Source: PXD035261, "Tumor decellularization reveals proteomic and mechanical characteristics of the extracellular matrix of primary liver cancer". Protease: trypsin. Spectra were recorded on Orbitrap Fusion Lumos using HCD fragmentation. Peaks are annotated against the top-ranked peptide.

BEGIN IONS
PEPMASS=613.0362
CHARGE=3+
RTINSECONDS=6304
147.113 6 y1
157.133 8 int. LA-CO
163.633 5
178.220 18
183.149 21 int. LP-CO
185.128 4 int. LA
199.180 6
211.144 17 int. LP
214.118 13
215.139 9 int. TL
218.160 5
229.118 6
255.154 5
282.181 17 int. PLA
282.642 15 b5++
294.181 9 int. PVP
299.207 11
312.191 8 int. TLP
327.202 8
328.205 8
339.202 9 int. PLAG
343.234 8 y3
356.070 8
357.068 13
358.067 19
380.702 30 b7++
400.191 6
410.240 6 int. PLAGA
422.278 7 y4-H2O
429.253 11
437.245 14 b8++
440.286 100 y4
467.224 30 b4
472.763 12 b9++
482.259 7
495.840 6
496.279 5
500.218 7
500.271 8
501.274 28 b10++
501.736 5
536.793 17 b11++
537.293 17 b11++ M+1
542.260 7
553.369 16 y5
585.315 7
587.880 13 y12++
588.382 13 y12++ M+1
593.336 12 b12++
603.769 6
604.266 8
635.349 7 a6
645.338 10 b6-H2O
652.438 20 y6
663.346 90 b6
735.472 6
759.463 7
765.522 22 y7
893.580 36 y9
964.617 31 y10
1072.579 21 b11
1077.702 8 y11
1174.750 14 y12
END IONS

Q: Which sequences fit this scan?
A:
1) HDTLPVPLAGALVLPPVK (99%)

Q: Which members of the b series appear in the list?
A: b4, b5, b6, b7, b8, b9, b10, b11 and b12.

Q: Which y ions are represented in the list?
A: y1, y3, y4, y5, y6, y7, y9, y10, y11 and y12.

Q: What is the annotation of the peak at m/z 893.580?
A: What appears at m/z 893.580 is y9, namely the last 9 residues (GALVLPPVK), charge 1+.

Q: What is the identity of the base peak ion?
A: m/z 440.286: y4, the last 4 residues (PPVK), charge 1+.